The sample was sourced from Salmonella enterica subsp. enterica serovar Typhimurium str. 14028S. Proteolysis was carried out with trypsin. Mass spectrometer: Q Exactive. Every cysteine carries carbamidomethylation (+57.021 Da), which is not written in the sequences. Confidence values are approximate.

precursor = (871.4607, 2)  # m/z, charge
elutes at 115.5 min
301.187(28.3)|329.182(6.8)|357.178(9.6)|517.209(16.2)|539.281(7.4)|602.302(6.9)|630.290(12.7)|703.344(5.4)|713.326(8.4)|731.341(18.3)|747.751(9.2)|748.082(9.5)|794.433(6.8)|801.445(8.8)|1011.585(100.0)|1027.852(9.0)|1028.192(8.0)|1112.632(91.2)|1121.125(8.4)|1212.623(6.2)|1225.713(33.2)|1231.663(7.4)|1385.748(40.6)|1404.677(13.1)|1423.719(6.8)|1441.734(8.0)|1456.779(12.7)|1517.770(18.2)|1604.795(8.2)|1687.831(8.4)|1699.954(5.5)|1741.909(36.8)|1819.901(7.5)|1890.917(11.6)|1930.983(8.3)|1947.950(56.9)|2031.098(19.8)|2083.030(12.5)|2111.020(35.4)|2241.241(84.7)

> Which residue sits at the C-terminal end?
It is lysine (K).

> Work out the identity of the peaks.
301.187 -> y3 | 329.182 -> a4 | 357.178 -> b4 | 517.209 -> b5 | 630.290 -> b6 | 703.344 -> a7 | 713.326 -> b7-H2O | 731.341 -> b7 | 801.445 -> y8 | 1011.585 -> y10 | 1112.632 -> y11 | 1212.623 -> b12 | 1225.713 -> y12 | 1385.748 -> y13 | 1423.719 -> b14-H2O | 1441.734 -> b14 | 1456.779 -> y14 | 1741.909 -> p

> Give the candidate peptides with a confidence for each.
N(deam)GLACITPISALTQPGK (0.90)

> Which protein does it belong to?
Succinate dehydrogenase iron-sulfur subunit (sdhB, Q8ZQU2, Salmonella typhimurium), residues 71 to 87; it is shared, with other genes numbering 4.

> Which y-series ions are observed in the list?
y3, y8, y10, y11, y12, y13 and y14.

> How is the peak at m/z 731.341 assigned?
What appears at m/z 731.341 is b7, namely the first 7 residues (NGLACIT), charge 1+.